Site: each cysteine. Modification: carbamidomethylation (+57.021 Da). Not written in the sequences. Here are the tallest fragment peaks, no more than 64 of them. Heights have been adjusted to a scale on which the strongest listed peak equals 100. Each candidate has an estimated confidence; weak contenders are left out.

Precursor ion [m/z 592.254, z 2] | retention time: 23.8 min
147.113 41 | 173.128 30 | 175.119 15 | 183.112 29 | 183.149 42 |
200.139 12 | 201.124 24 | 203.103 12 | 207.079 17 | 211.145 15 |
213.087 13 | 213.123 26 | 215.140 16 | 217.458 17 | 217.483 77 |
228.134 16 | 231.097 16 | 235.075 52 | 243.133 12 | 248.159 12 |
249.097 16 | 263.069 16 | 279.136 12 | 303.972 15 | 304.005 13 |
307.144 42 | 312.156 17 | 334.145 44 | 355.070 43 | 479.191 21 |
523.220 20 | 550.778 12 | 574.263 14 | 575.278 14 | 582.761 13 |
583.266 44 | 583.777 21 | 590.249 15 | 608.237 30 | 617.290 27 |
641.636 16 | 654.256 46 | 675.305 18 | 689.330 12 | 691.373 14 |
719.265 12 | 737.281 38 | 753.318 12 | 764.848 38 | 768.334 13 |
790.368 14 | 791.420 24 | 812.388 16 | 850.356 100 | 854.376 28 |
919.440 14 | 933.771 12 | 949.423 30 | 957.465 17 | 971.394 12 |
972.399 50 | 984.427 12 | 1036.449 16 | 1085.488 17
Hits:
1. M(+15.99)SVIEEGDCK (99%)
PTMs: oxidation on M1; Calculated mass: 1182.4897 Da; Explained intensity: 29%; Bonds covered: 8 of 9; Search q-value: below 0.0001; Organism: Bos taurus; Precursor neutral mass: 1182.493 Da; Residues the ladder does not order: G7-D8
Ion assignments: y1+ = 147.113 | y2+ = 307.144 | y4+ = 479.191 | y5+ = 608.237 | y6+ = 737.281 | y7+ = 850.356 | y8+ = 949.423 | y9+ = 1036.449 | b2+ = 235.075 | b3+ = 334.145 | y6-H2O+ = 719.265 | a2+ = 207.079

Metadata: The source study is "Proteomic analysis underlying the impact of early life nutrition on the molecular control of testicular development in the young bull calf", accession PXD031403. The origin of the sample is Bos taurus. The sample: material: testes parenchyma. Proteins were cut into peptides with trypsin. Precursors were fragmented using HCD; instrument: Q Exactive.